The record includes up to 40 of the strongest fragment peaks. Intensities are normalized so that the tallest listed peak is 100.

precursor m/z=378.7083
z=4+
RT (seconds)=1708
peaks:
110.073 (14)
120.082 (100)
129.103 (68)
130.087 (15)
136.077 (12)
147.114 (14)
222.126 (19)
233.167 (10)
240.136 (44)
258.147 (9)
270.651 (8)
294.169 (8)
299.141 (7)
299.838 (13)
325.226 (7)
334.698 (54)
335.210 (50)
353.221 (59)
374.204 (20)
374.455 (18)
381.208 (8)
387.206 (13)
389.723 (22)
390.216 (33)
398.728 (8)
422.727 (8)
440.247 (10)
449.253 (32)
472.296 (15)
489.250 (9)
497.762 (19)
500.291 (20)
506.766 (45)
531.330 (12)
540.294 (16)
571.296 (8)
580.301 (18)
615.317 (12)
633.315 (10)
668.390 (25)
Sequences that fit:
* [Gln->pyro-Glu]-QKLFDTQHRVEK, 99%
Monoisotopic mass: 1510.7892 Da | Measured neutral mass: 1510.804 Da
Fragment ions: immonium H = 110.073, immonium F = 120.082, y1-H2O = 129.103, y1-NH3 = 130.087, y1 = 147.114, b2-H2O = 222.126, b2 = 240.136, y2-H2O = 258.147, internal HR = 294.169, y7+++ = 299.838, a3 = 325.226, y5++ = 334.698, b3-H2O = 335.210, b3 = 353.221, precursor-H2O++++ = 374.204, precursor-NH3++++ = 374.455, y9+++ = 387.206, y6-H2O++ = 389.723, y6-NH3++ = 390.216, y6++ = 398.728, y7-H2O++ = 440.247, y7++ = 449.253, a4 = 472.296, y8-H2O++ = 497.762, b4 = 500.291, y8++ = 506.766, y4 = 531.330, y9-H2O++ = 571.296, y9++ = 580.301, b5 = 615.317, y5 = 668.390

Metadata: Sampled organism(s): Homo sapiens. The proteins underwent trypsin digestion. Fragmentation mode: HCD.